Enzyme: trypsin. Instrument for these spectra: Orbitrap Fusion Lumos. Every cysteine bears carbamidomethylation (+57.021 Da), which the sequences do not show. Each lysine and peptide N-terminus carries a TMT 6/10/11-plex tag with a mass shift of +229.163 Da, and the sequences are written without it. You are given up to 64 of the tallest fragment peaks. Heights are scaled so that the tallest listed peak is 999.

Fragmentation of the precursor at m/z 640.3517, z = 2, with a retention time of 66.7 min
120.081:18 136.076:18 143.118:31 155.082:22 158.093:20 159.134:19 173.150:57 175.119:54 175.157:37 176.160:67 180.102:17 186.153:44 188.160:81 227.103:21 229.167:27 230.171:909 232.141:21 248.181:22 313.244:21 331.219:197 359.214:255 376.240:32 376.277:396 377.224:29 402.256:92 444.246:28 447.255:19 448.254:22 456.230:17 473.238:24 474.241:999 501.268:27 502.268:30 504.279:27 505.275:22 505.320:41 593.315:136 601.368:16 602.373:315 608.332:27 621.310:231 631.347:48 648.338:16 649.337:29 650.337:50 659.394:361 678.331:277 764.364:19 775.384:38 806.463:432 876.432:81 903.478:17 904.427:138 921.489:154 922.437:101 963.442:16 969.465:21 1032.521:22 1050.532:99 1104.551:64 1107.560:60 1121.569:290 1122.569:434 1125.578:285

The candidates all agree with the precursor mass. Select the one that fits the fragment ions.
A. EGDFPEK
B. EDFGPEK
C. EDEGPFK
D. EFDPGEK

Option B, EDFGPEK.

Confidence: firm
What each peak is:
b2 474.241
intact tag 230.171
y5 806.463
y1 376.277
y4 659.394
y3 602.373
b4 678.331
b1 359.214
b3 621.310
a1 331.219
y6 921.489
b6 904.427
a3 593.315
a6 876.432
a4 650.337
parent-H2O++ 631.347
y2 505.320
b5 775.384
int(GP) 155.082
int(PE) 227.103
F immonium 120.081
b2-H2O 456.230
y6-H2O 903.478